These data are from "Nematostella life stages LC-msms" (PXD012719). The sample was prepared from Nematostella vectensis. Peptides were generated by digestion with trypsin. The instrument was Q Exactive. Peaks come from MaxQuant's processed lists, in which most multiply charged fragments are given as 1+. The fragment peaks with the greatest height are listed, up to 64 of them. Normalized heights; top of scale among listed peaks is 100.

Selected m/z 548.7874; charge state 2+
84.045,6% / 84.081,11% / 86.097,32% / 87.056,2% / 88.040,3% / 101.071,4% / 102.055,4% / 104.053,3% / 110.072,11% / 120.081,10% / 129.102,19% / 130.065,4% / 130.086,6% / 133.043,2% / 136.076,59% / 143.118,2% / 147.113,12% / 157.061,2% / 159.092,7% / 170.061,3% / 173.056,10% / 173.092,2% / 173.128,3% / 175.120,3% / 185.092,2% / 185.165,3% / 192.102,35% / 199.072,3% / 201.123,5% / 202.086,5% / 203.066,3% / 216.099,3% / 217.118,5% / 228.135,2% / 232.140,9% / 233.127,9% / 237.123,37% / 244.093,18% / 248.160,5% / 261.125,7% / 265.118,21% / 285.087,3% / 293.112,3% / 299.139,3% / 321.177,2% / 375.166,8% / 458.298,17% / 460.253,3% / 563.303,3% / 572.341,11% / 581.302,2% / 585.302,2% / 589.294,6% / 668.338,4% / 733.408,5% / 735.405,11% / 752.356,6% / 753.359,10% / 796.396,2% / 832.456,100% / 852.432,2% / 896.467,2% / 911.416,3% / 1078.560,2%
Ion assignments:
147.113  y1 +K
248.160  y2 +T
458.298  y4 +PL
572.341  y5 +N
735.405  y6 +Y
832.456  y7 +P
265.118  b2 +YT
129.102  y1-H2O
130.086  y1-NH3
237.123  a2
233.127  internal-PY-CO
261.125  internal-PY
375.166  internal-PYN
585.302  internal-PYNPL
84.081  immonium K-NH3
86.097  immonium L/I
87.056  immonium N
136.076  immonium Y
Peptide: YTPYNPLTK, probability 0.99
PTMs: none | Molecular formula: C52H77N11O15 | Theoretical neutral mass: 1095.5601 Da | Precursor error: +0.2 ppm | Order not fixed by the main ion series: Y1-T2, P6-L7